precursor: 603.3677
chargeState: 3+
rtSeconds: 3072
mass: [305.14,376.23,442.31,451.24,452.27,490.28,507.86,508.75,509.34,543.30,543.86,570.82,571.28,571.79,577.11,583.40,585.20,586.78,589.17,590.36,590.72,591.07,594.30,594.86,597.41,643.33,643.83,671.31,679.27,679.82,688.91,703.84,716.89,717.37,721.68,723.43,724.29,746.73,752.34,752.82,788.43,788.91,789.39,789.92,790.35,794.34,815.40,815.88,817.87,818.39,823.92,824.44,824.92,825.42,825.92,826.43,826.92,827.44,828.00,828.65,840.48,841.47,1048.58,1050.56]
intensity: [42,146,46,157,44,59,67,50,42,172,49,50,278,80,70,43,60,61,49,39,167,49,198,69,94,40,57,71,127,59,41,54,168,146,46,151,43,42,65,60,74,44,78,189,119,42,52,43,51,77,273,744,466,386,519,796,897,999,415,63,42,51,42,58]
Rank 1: (+304.21)-AFAEAMK(+304.21)K(+304.21), probability 0.90
Chemical formula: C64[13C]21H141N13[15N]6O20S | Precursor error: -1.9 ppm | Intensity explained: 14% | Backbone bonds with an ion: 6 of 7 | Protein: Succinate-semialdehyde dehydrogenase, mitochondrial (ALDH5A1, P51649) | Measured neutral mass: 1807.081 Da | Residues the ladder does not order: M6-K7
Marked peaks: {"b1": 376.23, "y1": 451.24, "y1 iso1": 452.27, "y4^2": 543.30, "b3": 594.30, "parent-18^3": 597.41, "y6^2": 643.33, "b7^2": 679.27, "y7^2": 716.89, "b4": 723.43, "b4 iso1": 724.29, "b5": 794.34}

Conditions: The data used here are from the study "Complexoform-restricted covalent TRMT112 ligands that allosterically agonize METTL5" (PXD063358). Sample species: Homo sapiens. Chemical proteomic (activity-based protein profiling) study of bicyclopyrrolidine acrylamide stereoprobes to find proteins they engage stereoselectively in human cancer cells, leading to a TRMT112 ligand that acts only in the METTL5 complex. These runs are fractions of one TMT multiplex from protein-directed ABPP in Ramos cells pretreated with non-alkyne competitors or DMSO and then with stereomatched alkyne probes. The proteins were cleaved with trypsin. Fragmentation | CID. Fragment tolerance: 0.5 m/z.